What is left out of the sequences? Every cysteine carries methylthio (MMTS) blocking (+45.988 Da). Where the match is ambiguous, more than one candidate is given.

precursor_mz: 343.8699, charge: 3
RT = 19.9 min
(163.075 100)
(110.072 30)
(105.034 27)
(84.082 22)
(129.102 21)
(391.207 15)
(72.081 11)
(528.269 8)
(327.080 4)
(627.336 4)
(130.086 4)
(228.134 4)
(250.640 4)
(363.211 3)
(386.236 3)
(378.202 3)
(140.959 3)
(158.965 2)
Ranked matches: {"RSFHVQKK": "98%"}
Formula: C46H76N16O11
Precursor error: -0.1 ppm
Explained intensity: 46%
Bonds covered: 4 of 7
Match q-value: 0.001
Neutral mass: 1028.588 Da
Order taken from the database: R1-F3
Explained peaks:
72.081	immonium V
84.082	immonium K-17
110.072	immonium H
129.102	y1-18
130.086	y1-17
363.211	a3
378.202	b6(2+)
386.236	y3-17
391.207	b3
528.269	b4
627.336	b5

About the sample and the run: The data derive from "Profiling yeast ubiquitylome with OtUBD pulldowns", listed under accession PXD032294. The origin of the sample is Saccharomyces cerevisiae. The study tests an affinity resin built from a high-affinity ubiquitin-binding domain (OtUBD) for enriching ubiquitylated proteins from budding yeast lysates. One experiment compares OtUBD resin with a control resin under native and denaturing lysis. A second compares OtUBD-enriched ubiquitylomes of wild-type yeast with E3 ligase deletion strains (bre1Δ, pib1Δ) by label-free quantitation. Sample conditions: material: whole cell lysate, affinity pulldown eluate; medium: YPD; time: mid-exponential phase. The sample was digested using trypsin. For these measurements the instrument was Q Exactive.